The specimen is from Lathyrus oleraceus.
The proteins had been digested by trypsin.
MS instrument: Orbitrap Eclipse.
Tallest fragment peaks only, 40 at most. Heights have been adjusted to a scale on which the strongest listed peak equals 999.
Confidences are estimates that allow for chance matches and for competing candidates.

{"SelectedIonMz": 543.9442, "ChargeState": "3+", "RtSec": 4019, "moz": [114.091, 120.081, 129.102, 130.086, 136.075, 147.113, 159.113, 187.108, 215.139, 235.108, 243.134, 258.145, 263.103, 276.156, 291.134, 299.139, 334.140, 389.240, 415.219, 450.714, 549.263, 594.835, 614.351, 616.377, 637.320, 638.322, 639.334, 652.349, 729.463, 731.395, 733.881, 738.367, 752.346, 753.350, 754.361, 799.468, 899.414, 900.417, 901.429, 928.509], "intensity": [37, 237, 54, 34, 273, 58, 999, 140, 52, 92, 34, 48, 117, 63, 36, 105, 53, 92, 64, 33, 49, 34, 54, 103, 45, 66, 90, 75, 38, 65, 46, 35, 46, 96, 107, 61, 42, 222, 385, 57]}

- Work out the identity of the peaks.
  * 147.113 = y1
* 276.156 = y2
* 614.351 = y6
* 799.468 = y8
* 928.509 = y9
* 594.835 = y11++
* 652.349 = y12++
* 733.881 = y13++
* 129.102 = y1-H2O
* 130.086 = y1-NH3
* 258.145 = y2-H2O
* 299.139 = a2
* 120.081 = imm(F)
* 136.075 = imm(Y)

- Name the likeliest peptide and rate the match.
  YYDFLEGKGPIAEK 99%

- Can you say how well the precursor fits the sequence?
  Theoretical m/z 543.9435; mass error +1.3 ppm.